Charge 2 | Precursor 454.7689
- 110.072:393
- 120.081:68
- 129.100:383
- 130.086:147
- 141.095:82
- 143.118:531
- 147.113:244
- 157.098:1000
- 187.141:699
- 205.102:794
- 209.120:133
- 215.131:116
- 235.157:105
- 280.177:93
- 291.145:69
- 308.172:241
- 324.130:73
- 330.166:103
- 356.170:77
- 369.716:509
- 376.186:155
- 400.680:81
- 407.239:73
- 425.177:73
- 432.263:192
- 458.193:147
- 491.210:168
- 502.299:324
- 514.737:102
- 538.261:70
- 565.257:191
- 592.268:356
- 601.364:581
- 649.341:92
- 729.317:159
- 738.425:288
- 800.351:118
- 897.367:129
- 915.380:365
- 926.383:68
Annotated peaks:
147.113	y1
502.299	y5
601.364	y6
738.425	y7
369.716	y7²⁺
308.172	b2
407.239	b3
649.341	b6
130.086	y1-NH3
143.118	a1
280.177	a2
110.072	imm. H
Assignment: [Carbamidomethyl]-LHVAGNLK
ID confidence: favoured, 80%
Runners-up: -

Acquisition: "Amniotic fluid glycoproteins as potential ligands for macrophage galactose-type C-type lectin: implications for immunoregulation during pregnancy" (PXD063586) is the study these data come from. Species: Homo sapiens. Conditions of this sample: material: amniotic fluid. Proteins were proteolysed with trypsin. The data come from Orbitrap Exploris 480.